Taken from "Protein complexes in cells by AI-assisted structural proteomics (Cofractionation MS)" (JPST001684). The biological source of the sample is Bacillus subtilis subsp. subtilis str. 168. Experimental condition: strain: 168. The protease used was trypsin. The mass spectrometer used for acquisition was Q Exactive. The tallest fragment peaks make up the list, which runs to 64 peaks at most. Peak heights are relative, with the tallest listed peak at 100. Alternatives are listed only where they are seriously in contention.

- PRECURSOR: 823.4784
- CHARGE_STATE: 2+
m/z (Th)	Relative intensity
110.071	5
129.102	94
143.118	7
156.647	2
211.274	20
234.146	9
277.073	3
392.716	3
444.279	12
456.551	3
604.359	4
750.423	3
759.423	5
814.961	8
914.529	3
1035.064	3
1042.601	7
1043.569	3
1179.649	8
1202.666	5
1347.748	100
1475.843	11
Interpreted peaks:
ion	m/z
H immonium	110.071
y1-H2O+	129.102
a2+	143.118
y2+	234.146
y4+	444.279
b6+	604.359
b14++	750.423
precursor-NH3++	814.961
y8+	914.529
y9+	1042.601
y10+	1179.649
b11+	1202.666
y12+	1347.748
y13+	1475.843
Proposed peptide: AVKPAHQSNRLPLSK
Confidence in the match: 99%
Runners-up: -
Modifications: none; Calculated monoisotopic mass: 1644.9424 Da; Mass error: -0.1 ppm; Backbone bonds with an ion: 8 of 14; Protein match: Putative NAD(P)H nitroreductase YodC (yodC, P81102); Residues: 183-197; Organism: Bacillus subtilis; Precursor neutral mass: 1644.942 Da; Order not fixed by the main ion series: A1-V2, P4-A5, S8-L11, P12-L13